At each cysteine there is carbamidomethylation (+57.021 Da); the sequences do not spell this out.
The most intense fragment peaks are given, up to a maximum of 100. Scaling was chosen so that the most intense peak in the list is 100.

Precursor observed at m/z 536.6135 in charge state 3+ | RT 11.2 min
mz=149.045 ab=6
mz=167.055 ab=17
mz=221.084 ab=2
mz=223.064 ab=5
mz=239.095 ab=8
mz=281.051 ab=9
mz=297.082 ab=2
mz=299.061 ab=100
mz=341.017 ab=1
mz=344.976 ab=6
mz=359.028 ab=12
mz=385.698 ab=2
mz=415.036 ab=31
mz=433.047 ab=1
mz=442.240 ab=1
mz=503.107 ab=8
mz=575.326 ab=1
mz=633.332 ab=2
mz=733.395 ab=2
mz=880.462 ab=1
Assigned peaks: y4 (575.326) | y6 +GT (733.395) | y7 +F (880.462)
ID: ASQAK(gg)QFGTTK(gg)GR
ID confidence: very low, 30%
Precursor neutral mass: 1606.819 Da

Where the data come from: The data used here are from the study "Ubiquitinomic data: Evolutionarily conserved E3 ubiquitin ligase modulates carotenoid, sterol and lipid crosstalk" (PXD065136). The biological source of the sample is Phaffia rhodozyma. Proteins were digested with trypsin. Instrument: Q Exactive HF-X; fragmentation: HCD.